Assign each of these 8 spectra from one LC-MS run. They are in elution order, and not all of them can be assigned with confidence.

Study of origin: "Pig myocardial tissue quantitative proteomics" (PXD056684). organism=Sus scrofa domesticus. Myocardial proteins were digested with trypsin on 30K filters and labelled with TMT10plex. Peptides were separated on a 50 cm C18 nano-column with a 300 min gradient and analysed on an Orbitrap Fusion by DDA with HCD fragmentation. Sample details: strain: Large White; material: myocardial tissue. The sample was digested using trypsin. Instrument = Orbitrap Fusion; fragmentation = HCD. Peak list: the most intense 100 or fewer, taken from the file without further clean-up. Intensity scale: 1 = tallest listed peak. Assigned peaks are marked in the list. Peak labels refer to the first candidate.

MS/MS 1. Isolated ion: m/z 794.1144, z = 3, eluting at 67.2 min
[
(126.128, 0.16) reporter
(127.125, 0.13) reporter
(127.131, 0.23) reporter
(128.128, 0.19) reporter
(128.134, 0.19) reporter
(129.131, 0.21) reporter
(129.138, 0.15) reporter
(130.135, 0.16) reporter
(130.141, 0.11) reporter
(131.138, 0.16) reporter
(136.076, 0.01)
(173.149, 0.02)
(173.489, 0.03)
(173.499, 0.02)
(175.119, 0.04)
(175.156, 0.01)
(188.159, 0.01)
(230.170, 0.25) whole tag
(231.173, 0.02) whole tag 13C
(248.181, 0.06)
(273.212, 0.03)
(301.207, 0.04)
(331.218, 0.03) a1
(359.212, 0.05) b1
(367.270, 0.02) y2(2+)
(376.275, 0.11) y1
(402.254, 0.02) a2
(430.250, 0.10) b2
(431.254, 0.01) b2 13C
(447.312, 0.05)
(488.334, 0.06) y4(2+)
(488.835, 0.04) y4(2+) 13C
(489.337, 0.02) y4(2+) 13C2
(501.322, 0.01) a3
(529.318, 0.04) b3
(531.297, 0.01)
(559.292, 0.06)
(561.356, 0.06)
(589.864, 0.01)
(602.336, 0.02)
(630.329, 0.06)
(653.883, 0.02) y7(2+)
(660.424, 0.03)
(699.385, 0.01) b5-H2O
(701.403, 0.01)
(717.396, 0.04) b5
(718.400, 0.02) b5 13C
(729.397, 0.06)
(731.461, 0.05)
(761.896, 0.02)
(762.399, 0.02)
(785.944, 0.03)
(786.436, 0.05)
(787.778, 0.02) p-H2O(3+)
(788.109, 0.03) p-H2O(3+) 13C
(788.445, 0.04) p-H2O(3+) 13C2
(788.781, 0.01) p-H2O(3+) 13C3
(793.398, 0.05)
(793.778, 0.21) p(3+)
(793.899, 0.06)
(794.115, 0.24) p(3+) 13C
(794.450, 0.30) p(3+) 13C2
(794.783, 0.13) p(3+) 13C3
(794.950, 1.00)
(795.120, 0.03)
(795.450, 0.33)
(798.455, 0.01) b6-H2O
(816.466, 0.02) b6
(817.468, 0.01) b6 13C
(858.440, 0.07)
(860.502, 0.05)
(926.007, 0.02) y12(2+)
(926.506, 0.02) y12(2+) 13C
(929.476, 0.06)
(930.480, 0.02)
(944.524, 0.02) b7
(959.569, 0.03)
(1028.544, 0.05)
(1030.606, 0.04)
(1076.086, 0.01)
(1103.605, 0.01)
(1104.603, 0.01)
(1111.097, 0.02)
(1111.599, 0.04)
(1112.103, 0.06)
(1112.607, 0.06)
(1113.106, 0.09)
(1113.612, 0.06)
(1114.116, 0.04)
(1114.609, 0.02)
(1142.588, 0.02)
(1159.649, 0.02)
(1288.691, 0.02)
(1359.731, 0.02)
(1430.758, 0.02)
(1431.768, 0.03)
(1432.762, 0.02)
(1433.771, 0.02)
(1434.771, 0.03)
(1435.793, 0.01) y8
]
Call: [TMT6plex]-EAVTSVQEESDLEK[TMT6plex]K[TMT6plex] via the M+1 peak [firm, 99%]
PTMs: a TMT 6/10/11-plex tag on the N-terminus, a TMT 6/10/11-plex tag on K14 and a TMT 6/10/11-plex tag on K15

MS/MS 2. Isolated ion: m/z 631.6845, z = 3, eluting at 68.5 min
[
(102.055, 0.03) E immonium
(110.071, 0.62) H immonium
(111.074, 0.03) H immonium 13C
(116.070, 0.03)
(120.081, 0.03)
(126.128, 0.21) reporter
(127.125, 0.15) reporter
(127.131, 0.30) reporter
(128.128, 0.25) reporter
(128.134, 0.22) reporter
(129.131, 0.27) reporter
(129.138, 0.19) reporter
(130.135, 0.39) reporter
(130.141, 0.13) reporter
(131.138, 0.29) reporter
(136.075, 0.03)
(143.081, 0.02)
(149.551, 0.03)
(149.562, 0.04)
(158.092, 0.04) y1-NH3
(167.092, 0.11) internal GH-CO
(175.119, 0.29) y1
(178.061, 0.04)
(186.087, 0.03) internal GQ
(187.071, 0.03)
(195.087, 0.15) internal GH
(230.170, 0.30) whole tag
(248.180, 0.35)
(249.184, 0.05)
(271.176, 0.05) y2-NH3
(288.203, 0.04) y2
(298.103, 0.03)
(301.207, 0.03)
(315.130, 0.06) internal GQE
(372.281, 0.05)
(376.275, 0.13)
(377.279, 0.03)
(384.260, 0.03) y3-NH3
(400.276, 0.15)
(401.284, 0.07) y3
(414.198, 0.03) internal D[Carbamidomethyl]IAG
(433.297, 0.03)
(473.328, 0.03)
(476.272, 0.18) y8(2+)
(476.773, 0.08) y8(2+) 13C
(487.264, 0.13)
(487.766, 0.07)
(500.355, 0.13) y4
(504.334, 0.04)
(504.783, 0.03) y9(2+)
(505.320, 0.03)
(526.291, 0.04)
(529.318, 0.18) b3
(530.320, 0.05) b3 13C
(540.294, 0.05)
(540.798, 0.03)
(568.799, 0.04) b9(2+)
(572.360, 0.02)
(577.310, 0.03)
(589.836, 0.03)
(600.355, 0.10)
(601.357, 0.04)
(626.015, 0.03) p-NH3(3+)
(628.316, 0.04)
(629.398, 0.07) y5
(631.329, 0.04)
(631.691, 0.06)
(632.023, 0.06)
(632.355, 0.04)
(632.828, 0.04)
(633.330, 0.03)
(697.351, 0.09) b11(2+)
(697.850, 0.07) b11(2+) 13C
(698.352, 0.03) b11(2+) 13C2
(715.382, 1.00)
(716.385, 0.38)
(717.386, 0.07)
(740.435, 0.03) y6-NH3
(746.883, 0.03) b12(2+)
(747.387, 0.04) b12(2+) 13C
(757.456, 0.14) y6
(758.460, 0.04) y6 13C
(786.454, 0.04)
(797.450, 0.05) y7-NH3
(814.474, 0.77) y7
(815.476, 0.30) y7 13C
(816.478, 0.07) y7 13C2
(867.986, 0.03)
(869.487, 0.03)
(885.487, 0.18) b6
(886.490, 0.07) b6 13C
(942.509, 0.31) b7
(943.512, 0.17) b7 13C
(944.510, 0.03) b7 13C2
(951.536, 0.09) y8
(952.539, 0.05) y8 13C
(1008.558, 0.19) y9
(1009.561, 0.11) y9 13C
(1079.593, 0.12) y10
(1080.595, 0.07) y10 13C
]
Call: [TMT6plex]-VEAD[Carbamidomethyl]IAGHGQEVLIR [fair, 65%]

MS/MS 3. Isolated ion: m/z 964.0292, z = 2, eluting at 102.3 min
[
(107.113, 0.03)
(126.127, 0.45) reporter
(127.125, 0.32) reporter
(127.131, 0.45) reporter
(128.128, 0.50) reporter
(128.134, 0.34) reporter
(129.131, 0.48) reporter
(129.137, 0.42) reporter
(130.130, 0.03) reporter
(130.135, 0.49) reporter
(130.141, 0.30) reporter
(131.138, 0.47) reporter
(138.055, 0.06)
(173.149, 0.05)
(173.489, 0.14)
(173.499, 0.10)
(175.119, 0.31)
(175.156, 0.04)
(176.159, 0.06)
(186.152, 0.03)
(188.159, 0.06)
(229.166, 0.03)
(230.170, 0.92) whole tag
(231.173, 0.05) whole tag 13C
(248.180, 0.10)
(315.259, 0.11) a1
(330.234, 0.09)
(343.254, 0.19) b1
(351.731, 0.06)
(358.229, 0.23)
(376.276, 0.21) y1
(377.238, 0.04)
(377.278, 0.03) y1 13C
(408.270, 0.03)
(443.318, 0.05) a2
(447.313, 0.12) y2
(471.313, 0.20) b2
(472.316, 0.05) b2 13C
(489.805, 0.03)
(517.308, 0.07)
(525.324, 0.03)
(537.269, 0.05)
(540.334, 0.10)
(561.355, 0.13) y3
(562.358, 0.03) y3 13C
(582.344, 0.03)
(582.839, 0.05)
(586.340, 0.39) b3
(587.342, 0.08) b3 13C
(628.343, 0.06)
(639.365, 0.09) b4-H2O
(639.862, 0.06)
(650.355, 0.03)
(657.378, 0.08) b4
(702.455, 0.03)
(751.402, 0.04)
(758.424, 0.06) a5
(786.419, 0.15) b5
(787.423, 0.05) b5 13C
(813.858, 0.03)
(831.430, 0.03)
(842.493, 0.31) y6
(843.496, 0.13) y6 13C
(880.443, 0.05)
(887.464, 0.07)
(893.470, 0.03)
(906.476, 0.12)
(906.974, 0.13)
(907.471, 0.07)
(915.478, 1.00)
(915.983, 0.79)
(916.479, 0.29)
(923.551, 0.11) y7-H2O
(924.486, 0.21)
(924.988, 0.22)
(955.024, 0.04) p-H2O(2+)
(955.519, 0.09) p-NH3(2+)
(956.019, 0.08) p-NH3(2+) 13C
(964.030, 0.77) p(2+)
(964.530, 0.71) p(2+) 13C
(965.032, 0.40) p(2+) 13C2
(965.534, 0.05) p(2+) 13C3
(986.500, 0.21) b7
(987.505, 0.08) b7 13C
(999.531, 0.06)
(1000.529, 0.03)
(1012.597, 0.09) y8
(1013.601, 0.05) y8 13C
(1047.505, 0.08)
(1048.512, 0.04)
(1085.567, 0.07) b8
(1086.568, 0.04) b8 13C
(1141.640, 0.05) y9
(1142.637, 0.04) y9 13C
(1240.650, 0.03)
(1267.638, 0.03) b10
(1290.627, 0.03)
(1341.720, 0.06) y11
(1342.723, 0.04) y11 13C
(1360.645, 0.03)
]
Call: [TMT6plex]-LQDAEEAVE[Dehydrated]AVNAK[TMT6plex] [good, 85%]
PTMs: a TMT 6/10/11-plex tag on the N-terminus, dehydration on E9 and a TMT 6/10/11-plex tag on K14
Mass error: -1.3 ppm

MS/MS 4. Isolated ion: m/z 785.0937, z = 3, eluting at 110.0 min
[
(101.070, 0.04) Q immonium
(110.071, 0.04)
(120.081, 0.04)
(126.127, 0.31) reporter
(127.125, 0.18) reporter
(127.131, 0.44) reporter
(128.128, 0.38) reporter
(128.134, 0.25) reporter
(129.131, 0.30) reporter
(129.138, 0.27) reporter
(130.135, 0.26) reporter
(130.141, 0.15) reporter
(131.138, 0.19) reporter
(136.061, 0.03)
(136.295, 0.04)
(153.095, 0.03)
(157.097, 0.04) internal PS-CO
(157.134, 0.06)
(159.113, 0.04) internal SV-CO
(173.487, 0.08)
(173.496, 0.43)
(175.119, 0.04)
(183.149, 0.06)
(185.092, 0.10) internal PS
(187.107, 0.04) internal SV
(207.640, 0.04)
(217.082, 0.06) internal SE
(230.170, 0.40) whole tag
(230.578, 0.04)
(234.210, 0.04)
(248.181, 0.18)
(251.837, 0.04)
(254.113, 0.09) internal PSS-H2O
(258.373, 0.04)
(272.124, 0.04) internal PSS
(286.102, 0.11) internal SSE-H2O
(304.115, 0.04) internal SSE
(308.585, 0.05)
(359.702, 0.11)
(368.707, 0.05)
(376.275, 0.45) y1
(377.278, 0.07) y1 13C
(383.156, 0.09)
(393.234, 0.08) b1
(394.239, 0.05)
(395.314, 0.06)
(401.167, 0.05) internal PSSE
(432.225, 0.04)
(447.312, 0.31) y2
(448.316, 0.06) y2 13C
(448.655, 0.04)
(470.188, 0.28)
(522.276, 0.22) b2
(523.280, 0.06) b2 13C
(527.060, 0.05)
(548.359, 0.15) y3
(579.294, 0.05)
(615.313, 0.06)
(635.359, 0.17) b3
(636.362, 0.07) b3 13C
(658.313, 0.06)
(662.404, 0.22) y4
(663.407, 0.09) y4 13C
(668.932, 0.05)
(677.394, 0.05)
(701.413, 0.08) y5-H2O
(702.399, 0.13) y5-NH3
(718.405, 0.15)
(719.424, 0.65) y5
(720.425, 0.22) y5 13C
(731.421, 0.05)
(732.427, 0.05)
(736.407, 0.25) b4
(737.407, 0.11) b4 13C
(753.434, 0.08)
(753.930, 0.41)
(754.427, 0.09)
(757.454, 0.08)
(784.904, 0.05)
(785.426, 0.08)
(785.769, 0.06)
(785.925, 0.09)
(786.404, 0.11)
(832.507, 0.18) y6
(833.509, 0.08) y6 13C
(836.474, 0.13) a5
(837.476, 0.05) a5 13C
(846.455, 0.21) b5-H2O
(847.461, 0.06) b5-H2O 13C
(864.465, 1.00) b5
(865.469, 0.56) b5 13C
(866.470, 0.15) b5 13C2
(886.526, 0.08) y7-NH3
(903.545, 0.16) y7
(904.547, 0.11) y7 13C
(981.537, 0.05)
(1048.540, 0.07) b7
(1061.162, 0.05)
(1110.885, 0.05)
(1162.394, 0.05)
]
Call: [TMT6plex]-YELTQPSSESVALGNTAK[TMT6plex] [firm, 99%]
PTMs: a TMT 6/10/11-plex tag on the N-terminus and a TMT 6/10/11-plex tag on K18
Mass error: +0.6 ppm

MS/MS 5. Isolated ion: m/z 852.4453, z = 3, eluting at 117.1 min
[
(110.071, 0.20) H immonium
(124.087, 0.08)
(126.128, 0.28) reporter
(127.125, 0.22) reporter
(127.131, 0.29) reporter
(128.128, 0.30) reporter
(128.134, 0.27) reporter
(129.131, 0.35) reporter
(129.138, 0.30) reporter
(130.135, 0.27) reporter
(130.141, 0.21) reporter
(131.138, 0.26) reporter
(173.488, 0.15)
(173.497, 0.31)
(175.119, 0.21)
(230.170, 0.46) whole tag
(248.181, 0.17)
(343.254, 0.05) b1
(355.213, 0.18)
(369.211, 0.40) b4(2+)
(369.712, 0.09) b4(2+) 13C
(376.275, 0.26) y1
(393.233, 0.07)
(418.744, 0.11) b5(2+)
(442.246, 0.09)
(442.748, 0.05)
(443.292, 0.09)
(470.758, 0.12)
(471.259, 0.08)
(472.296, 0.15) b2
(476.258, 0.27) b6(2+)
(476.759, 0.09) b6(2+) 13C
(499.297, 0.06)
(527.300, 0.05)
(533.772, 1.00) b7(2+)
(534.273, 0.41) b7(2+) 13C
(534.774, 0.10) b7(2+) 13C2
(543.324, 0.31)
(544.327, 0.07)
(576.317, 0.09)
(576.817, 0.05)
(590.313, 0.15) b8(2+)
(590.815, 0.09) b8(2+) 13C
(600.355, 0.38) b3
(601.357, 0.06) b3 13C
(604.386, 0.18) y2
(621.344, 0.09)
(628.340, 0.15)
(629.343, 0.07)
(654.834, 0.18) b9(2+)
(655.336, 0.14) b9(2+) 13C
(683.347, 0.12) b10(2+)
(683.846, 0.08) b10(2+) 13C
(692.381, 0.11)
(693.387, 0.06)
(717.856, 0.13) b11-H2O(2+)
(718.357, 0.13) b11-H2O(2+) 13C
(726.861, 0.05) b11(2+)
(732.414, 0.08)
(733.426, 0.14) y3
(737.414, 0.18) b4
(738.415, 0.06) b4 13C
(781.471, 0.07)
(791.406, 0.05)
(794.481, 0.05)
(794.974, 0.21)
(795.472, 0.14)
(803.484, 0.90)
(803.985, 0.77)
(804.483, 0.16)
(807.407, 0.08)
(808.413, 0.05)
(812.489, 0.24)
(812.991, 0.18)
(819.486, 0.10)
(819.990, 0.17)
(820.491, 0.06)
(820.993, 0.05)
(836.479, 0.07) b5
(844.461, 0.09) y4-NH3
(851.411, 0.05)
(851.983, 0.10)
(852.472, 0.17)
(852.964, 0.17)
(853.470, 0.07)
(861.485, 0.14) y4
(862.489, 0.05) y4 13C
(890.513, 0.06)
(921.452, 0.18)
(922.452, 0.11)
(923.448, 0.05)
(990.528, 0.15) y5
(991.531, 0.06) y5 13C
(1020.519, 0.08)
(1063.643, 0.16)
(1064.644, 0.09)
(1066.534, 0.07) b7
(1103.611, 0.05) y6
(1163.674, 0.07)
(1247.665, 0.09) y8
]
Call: [TMT6plex]-LEQHVDDLEGSLEQEK[Succinyl]K[TMT6plex] [good, 90%]
PTMs: a TMT 6/10/11-plex tag on the N-terminus, succinylation on K16 and a TMT 6/10/11-plex tag on K17
Mass error: -1.1 ppm

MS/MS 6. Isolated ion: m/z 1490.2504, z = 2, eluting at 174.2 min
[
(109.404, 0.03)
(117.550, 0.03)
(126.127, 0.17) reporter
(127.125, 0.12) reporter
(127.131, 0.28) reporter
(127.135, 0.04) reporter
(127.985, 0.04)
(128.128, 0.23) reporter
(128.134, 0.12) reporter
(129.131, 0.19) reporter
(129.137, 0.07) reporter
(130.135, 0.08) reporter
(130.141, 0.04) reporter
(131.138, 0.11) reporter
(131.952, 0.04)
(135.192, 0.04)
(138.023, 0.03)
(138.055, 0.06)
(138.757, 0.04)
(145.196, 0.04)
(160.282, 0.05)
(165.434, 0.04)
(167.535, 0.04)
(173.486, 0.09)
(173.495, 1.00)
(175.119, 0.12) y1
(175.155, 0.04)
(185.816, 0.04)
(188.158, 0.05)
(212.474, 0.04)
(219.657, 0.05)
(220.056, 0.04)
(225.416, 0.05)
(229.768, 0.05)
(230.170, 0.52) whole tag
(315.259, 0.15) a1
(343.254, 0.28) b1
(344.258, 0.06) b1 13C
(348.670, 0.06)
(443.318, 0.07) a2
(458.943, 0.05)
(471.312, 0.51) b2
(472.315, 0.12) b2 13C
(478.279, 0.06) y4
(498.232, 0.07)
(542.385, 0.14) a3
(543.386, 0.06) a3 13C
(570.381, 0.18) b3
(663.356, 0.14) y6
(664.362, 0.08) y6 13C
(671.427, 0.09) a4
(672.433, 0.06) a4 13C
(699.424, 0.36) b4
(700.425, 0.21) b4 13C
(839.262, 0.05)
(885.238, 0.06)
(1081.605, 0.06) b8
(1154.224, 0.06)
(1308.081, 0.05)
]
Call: [TMT6plex]-LQVEPAVDTSGVQC[Carbamidomethyl]YGPGVEGQGVFR via the M+1 peak [good, 90%]
PTMs: a TMT 6/10/11-plex tag on the N-terminus and carbamidomethylation on C14
Protein match: Filamin A, alpha (FLNA, A0A0B8RSX6)
Position in protein: 1247-1272
Taxon: Sus scrofa

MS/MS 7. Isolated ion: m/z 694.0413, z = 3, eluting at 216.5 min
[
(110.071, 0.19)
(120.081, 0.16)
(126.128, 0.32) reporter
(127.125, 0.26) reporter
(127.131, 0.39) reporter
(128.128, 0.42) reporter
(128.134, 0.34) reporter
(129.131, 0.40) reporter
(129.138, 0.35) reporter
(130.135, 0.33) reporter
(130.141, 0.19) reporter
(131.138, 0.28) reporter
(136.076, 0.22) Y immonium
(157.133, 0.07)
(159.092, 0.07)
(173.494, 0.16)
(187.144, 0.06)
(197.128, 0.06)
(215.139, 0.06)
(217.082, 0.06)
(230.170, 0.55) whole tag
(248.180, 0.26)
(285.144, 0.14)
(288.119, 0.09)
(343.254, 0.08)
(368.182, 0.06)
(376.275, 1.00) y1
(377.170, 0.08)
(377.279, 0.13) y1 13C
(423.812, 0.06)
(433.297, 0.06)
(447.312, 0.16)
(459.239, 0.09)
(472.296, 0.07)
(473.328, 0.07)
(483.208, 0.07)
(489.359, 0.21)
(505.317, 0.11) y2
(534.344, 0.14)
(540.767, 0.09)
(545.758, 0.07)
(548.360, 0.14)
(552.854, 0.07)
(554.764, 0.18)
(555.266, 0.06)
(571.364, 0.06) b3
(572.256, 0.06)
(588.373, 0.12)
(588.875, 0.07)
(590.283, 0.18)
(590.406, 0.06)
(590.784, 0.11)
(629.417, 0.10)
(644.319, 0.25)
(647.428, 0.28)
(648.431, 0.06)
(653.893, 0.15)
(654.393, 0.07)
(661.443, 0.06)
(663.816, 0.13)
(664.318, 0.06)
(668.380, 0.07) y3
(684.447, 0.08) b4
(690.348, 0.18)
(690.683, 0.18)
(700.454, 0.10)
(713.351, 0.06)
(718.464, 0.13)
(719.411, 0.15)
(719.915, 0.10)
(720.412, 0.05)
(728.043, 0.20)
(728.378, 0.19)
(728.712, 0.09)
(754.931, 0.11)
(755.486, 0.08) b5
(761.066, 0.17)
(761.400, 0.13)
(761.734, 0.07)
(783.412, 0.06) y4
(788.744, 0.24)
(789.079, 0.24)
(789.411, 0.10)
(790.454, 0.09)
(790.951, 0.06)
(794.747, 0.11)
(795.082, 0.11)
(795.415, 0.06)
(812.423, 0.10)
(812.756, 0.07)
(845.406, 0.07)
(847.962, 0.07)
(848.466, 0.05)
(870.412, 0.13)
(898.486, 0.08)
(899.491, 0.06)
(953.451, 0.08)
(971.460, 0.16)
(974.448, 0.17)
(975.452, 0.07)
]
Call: [TMT6plex]-DLLLAYYDVDYEK[TMT6plex] via the M+2 peak [firm, 99%]
PTMs: a TMT 6/10/11-plex tag on the N-terminus and a TMT 6/10/11-plex tag on K13

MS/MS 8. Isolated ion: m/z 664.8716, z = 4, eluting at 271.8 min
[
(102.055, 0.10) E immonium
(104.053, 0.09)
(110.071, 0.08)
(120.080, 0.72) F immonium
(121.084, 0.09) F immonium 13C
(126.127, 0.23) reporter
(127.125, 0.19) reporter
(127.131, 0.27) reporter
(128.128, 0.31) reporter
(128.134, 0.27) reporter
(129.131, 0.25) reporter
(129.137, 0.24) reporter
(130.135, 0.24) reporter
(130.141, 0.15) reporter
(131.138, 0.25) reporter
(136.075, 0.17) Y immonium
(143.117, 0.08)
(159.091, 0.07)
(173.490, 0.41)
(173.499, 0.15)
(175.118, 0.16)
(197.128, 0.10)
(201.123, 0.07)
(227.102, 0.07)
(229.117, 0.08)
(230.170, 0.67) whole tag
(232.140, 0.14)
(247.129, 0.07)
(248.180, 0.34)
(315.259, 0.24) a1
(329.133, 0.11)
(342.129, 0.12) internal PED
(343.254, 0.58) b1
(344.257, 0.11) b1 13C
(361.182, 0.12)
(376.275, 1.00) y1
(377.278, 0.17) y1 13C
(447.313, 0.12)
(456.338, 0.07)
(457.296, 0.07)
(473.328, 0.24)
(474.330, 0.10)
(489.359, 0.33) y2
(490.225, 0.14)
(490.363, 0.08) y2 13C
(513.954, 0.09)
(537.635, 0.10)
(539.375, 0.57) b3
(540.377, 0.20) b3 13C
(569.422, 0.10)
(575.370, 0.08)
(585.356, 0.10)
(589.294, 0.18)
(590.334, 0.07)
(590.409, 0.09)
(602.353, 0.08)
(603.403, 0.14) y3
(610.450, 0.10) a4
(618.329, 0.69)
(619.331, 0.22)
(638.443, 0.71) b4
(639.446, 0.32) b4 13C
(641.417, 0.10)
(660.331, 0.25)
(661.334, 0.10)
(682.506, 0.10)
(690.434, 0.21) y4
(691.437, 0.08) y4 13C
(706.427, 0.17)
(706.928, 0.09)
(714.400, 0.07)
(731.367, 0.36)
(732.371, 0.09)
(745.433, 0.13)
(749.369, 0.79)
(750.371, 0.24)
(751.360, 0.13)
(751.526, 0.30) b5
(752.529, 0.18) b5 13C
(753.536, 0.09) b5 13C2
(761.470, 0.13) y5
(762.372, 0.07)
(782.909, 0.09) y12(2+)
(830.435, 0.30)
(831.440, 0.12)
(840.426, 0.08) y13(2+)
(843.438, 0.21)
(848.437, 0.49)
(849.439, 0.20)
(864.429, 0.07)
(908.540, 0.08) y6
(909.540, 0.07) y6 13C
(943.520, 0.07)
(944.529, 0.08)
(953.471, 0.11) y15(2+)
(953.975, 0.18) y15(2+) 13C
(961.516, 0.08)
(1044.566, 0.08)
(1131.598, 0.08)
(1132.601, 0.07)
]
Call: [TMT6plex]-IPVVLPEDEGIYTAFASNIK[TMT6plex] + a sodium ion in place of a proton (+21.982 Da) (site open) [good, 90%]